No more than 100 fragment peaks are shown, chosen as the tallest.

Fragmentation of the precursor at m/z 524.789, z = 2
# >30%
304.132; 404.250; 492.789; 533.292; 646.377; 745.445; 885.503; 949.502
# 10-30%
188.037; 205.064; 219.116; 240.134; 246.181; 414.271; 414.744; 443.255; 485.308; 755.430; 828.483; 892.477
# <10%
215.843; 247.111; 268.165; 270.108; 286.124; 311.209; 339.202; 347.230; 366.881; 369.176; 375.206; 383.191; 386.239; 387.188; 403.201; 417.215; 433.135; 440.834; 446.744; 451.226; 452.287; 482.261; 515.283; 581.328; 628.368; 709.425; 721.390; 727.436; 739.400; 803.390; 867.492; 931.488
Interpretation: VGM(ox)VLEGTVK
Conf.: very high, 99%
Alternative assignments: none in contention
PTMs: oxidation on M3 | Theoretical neutral mass: 1047.5634 Da | Explained intensity: 84% | Bonds covered: 8 of 9 | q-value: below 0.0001 | Order not shown by the fragments: V9-K10
Ion assignments:
| m/z | ion |
|---|---|
| 205.06 | GM(ox) internal |
| 219.12 | M(ox)V-CO internal |
| 240.13 | b3-CH4SO |
| 246.18 | y2 |
| 247.11 | M(ox)V internal |
| 286.12 | b3-H2O |
| 304.13 | b3 |
| 339.20 | b4-CH4SO |
| 347.23 | y3 |
| 375.21 | a4 |
| 386.24 | y4-H2O |
| 387.19 | EGTV internal |
| 403.20 | b4 |
| 404.25 | y4 |
| 414.74 | y8-CH4SO++ |
| 417.22 | GM(ox)VL internal |
| 446.74 | y8++ |
| 452.29 | b5-CH4SO |
| 492.79 | precursor-CH4SO++ |
| 515.28 | y5-H2O |
| 533.29 | y5 |
| 581.33 | b6-CH4SO |
| 628.37 | y6-H2O |
| 646.38 | y6 |
| 727.44 | y7-H2O |
| 739.40 | b8-CH4SO |
| 745.45 | y7 |
| 803.39 | b8 |
| 828.48 | y8-CH4SO |
| 885.50 | y9-CH4SO |
| 892.48 | y8 |
| 931.49 | y9-H2O |
| 949.50 | y9 |

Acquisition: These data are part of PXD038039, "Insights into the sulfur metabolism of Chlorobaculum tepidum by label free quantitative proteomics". The sample under study is from Chlorobaculum tepidum TLS. Experimental condition: material: whole cell lysate; time: 40 hours post incubation. Digestion enzyme: trypsin. Dissociation method: HCD.